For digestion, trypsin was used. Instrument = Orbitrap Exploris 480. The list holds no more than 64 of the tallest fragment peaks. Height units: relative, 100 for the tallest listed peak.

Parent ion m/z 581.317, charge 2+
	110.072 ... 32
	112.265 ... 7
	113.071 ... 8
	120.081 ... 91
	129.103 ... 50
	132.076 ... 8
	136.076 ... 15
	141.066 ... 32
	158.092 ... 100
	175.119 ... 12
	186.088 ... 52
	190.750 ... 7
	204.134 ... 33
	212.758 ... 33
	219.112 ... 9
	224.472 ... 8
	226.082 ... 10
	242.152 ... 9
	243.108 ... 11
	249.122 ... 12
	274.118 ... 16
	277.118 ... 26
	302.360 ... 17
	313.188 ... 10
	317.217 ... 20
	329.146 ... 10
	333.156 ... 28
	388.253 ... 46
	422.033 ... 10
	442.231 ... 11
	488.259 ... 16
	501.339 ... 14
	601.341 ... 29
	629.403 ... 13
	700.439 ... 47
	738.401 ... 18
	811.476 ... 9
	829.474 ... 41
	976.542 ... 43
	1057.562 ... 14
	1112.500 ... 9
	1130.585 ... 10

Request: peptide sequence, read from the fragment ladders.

A neutral mass of 1160.619 Da follows from the precursor at m/z 581.317 with charge 2+.

y ladder from the C-terminus, baseline water + proton = 19.018:
y2 204.134: +185.116 = tentatively G + K, order unknown
y3 317.217: +113.083 = L/I
y4 388.253: +71.036 = A
y5 501.339: +113.086 = L/I
y6 629.403: +128.064 = Q
y7 700.439: +71.036 = A
y8 829.474: +129.035 = E
y9 976.542: +147.068 = F
End of the y ladder to MH+: 185.08 = tentatively A + N, or G + Q, order unknown

b ladder from the N-terminus, baseline proton = 1.007:
b2 186.088: +185.081 = tentatively A + N, or G + Q, order unknown
b3 333.156: +147.068 = F

What the steps support is [185.081 Da]FEAQLAL[185.116 Da]; they leave the rest open. Read L as L or I.

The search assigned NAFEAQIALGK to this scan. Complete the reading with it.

185.081 Da is NA, whose residues add up to 185.080.
185.116 Da is GK, whose residues add up to 185.116.
Peptide mass: 1160.619 Da (calculated).

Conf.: high, 99%
Marked peaks: 120.081: imm. F, 129.103: y1-H2O, 158.092: a2, 186.088: b2, 204.134: y2, 219.112: internal-AF, 242.152: internal-QI, 249.122: internal-FE-CO, 277.118: internal-FE, 313.188: internal-AQI, 317.217: y3, 329.146: internal-EAQ, 333.156: b3, 388.253: y4, 442.231: internal-EAQI, 501.339: y5, 629.403: y6, 700.439: y7, 811.476: y8-H2O, 829.474: y8, 976.542: y9